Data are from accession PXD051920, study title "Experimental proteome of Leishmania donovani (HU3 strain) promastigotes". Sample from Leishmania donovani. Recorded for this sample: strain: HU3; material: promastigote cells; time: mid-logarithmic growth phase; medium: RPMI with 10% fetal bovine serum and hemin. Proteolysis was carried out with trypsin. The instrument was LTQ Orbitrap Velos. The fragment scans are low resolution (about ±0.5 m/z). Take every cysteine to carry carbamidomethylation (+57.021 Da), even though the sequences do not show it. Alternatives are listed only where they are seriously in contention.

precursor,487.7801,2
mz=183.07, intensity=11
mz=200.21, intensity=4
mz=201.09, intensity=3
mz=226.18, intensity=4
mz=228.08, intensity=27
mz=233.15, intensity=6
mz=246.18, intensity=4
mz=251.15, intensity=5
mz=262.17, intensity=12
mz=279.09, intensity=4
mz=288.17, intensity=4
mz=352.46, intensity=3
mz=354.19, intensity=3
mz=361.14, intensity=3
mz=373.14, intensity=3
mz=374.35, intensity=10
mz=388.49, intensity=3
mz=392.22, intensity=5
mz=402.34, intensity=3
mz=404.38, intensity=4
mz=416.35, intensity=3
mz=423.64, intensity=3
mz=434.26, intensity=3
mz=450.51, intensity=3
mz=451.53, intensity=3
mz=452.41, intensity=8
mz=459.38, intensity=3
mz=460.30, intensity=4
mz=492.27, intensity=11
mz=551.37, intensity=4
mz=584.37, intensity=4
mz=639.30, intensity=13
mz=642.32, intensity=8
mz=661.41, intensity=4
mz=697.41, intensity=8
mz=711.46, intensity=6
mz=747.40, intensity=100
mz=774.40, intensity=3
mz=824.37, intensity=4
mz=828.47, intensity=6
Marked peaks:
747.40: y(6)
228.08: b(3)
374.35: y(6)²⁺
642.32: b(7)
828.47: b(8)
404.38: y(3)
551.37: y(4)
200.21: a(3)
Shortlist:
#1 AGVPVFAWK: confident
Mods: none
Formula: C49H71N11O10
Monoisotopic mass: 973.5385 Da
Backbone bonds with an ion: 5 of 8
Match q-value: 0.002
Precursor neutral mass: 973.546 Da